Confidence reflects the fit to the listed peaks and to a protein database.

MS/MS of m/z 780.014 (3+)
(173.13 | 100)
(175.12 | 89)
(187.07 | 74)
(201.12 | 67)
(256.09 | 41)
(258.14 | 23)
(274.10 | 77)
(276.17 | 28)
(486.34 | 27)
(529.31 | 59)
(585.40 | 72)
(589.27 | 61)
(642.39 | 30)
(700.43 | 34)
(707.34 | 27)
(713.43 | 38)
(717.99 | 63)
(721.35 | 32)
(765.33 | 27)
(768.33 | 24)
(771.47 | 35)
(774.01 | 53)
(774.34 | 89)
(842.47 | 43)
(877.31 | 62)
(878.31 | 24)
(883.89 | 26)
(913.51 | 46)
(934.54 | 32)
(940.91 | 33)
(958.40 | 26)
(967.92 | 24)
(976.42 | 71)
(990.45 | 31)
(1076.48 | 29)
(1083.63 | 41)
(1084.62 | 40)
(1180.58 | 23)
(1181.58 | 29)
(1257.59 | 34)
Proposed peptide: GESLADSVQTMSC[+57.0215]YADVVVLR with a calcium ion in place of two protons (+37.947 Da); the site is not settled (confidence 90%)
Source protein: Multifunctional protein CAD (CAD, P27708); Position in protein: 2004-2024; Taxon: Homo sapiens
Matched peaks:
int. SL-CO: 173.13
y1: 175.12
b2: 187.07
int. SL: 201.12
b3-H2O: 256.09
b3: 274.10
y4: 486.34
y5: 585.40
y6: 700.43
y12²⁺: 707.34
y19³⁺: 717.99
y7: 771.47
precursor-H2O³⁺: 774.01
precursor-NH3³⁺: 774.34
y8: 934.54
y16²⁺: 940.91
y17-NH3²⁺: 967.92
y17²⁺: 976.42
y19²⁺: 1076.48
y10: 1181.58

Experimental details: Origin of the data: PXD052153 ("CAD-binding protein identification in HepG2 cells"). Sampled organism(s): Homo sapiens. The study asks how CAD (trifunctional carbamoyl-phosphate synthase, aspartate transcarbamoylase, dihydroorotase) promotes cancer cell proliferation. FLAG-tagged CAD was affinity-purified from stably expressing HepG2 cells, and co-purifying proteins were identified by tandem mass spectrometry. Conditions of this sample: strain: HepG2; material: cell lysate; genotype: stable expression of FLAG-tagged CAD; treatment: pull-down with bait FLAG-CAD; extract: anti-FLAG M2 affinity purification, on-bead tryptic digest. The proteins underwent trypsin digestion. How were the spectra acquired? On Q Exactive, using HCD.